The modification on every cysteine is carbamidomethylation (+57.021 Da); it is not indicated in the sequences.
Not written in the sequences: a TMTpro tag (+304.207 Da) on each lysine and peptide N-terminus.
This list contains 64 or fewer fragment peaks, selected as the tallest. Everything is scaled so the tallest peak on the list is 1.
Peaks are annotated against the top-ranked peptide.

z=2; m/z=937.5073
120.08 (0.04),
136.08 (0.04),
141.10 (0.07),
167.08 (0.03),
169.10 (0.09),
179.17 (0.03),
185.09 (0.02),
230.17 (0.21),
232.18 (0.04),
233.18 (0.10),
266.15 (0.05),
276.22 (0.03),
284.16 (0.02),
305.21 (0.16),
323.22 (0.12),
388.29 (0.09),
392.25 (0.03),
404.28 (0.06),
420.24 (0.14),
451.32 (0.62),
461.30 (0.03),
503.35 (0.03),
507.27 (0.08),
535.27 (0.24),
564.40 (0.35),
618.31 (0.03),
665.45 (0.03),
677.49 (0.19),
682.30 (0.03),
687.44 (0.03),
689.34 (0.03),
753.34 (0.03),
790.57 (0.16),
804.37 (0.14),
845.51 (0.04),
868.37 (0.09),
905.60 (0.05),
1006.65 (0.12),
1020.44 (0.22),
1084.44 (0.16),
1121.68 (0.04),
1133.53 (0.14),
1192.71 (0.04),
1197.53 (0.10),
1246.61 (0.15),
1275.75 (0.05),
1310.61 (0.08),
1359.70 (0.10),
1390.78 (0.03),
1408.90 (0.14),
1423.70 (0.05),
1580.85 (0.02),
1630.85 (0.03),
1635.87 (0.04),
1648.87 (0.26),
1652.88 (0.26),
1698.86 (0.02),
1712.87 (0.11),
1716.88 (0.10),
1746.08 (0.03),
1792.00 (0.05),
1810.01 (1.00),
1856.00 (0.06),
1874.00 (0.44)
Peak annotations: 451.32 y(1), 564.40 y(2), 677.49 y(3), 790.57 y(4), 905.60 y(5), 1006.65 y(6), 1121.68 y(7), 1192.71 y(8), 420.24 b(1), 535.27 b(2), 682.30 b(3), 753.34 b(4), 868.37 b(5), 1084.44 b(7), 1197.53 b(8), 1310.61 b(9), 1423.70 b(10), 1275.75 y(9)-CH4SO, 1390.78 y(10)-CH4SO, 618.31 b(3)-CH4SO, 689.34 b(4)-CH4SO, 804.37 b(5)-CH4SO, 1020.44 b(7)-CH4SO, 1133.53 b(8)-CH4SO, 1246.61 b(9)-CH4SO, 1359.70 b(10)-CH4SO, 392.25 a(1), 507.27 a(2), 1874.00 parent, 305.21 whole tag
Potential peptides:
* DDM(+15.99)ADTDIIIK: 99%
Elemental formula: C68[13C]14H138N14[15N]4O28S; Monoisotopic mass: 1873.0000 Da; Bond coverage: 10 of 10; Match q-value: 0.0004; Protein: Acetyl-coenzyme A synthetase (ACSS1, A0A9F2R4R5); Neutral mass: 1873.000 Da

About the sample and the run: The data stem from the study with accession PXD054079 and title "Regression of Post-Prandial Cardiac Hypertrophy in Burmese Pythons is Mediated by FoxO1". The sample under study is from Python bivittatus. Conditions of this sample: material: heart ventricle tissue; mixed: pooled feeding timepoints (TMT multiplex). The protease here was trypsin. Recorded on Q Exactive HF-X. Fragment m/z values are singly charged equivalents where a charge could be assigned, and as recorded otherwise.